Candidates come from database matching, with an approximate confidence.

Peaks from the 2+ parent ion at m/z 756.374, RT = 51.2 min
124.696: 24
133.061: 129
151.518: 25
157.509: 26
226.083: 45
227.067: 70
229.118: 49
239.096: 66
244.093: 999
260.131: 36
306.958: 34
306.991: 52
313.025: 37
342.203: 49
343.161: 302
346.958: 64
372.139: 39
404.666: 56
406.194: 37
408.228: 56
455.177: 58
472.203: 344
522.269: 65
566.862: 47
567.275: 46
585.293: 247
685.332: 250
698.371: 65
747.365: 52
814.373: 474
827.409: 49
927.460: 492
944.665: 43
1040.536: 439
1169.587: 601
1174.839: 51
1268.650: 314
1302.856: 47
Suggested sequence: DQVEILEYNFNK
Probability correct: 0.99
Modifications: none | Elemental formula: C68H102N16O23 | Theoretical neutral mass: 1510.7304 Da | Explained intensity: 87% | From protein: Homeodomain-only protein (HOPX, Q9BPY8) | Order taken from the database: D1-Q2, F10-K12
Peak labels:
* 244.093 = b2
* 1169.587 = y9
* 927.460 = y7
* 814.373 = y6
* 1040.536 = y8
* 472.203 = b4
* 1268.650 = y10
* 343.161 = b3
* 685.332 = y5
* 585.293 = b5
* 227.067 = b2-NH3
* 522.269 = y4
* 698.371 = b6
* 455.177 = b4-NH3
* 408.228 = y3
* 747.365 = prec-H2O++
* 229.118 = internal VE
* 827.409 = b7
* 342.203 = internal VEI
* 567.275 = b5-H2O
* 226.083 = b2-H2O
* 406.194 = internal LEY

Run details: Biological source: Homo sapiens. Frag. method: HCD.